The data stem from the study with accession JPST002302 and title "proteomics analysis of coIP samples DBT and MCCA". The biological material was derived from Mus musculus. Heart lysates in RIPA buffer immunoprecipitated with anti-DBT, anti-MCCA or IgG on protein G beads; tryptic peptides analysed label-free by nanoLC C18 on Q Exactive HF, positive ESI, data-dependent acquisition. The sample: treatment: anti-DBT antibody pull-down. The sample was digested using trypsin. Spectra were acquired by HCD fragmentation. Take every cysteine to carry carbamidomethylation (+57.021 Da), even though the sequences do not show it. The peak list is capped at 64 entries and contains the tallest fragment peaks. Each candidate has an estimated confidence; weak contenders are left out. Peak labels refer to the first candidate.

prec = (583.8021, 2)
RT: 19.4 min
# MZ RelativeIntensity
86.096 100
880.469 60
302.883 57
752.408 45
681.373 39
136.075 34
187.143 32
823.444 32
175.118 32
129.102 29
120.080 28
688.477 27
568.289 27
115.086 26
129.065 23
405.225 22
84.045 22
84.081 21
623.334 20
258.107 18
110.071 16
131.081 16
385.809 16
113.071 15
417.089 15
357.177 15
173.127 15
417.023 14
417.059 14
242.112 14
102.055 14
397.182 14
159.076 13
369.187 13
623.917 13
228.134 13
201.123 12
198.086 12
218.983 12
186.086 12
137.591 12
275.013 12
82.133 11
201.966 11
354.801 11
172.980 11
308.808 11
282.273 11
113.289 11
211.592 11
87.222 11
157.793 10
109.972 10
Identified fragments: y1 +R at 175.12; y3 +VM at 405.23; y4 +Y at 568.29; y5 +L at 681.37; y6 +A at 752.41; y7 +A at 823.44; y8 +G at 880.47; b2 +AG at 129.07; b3 +G at 186.09; b6-H2O at 397.18; imm L/I at 86.10; imm Y at 136.08
Possible identities:
- AGGTGAALYVMR (0.99)
Formula: C50H83N15O15S; Precursor mass error: -1.5 ppm; Matched intensity: 39%; Bonds covered: 9 of 11; Source protein: Cytochrome c oxidase subunit NDUFA4 (Ndufa4, Q62425); Residues: 24-35; Taxon: Mus musculus; Observed mass: 1165.590 Da; Cleavage: one end was not made by the enzyme